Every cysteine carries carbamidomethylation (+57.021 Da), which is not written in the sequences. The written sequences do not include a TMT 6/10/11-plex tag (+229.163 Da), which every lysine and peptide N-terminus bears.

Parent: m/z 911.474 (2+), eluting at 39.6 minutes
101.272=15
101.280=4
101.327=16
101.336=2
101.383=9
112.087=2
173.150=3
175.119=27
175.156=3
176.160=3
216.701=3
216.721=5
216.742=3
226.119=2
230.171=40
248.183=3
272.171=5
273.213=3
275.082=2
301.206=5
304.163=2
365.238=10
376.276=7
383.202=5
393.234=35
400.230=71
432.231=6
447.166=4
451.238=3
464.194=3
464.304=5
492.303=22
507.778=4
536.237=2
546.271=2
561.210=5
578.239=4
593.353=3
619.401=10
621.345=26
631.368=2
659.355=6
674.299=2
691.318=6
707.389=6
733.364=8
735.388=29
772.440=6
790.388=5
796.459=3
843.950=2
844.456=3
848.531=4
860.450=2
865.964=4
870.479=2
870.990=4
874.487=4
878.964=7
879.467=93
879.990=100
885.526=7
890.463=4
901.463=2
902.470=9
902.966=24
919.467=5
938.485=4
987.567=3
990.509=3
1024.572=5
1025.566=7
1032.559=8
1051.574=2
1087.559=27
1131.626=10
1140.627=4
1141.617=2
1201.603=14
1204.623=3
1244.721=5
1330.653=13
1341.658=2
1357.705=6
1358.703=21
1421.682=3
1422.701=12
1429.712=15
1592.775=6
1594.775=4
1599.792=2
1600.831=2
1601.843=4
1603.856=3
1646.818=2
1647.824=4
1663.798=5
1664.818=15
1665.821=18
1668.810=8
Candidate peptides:
1) YVENPSLVLNCER - 99%
Chemical formula: C76[13C]4H129N20[15N]O25S; Calculated monoisotopic mass: 1820.9294 Da; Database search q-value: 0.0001; Stretches of unproven order: none
Fragment annotation: imm. R-NH3 at 112.087, y1 at 175.119, intact tag at 230.171, y2 at 304.163, a1 at 365.238, b1 at 393.234, y3-NH3 at 447.166, y3 at 464.194, a2 at 464.304, b2 at 492.303, y4-NH3 at 561.210, y4 at 578.239, a3 at 593.353, b3 at 621.345, y5-NH3 at 674.299, y5 at 691.318, a4 at 707.389, b4 at 735.388, y6 at 790.388, b6-H2O at 901.463, precursor-H2O²⁺ at 902.470, precursor-NH3²⁺ at 902.966, b6 at 919.467, y8 at 990.509, b7 at 1032.559, y9 at 1087.559, b8 at 1131.626, y10 at 1201.603, b9 at 1244.721, y11 at 1330.653, y12 at 1429.712, b12 at 1647.824
Probably mixed in: AM[Oxidation]GNLQIDFADPQR (2+, m/z 910.96): y3 at 400.230, y6 at 733.364, b6 at 860.450, b13 at 1646.818

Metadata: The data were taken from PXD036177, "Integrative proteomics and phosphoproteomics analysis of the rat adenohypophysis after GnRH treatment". Material from Rattus norvegicus was analysed. The protease used was trypsin. Run on Q Exactive HF, fragmented with HCD.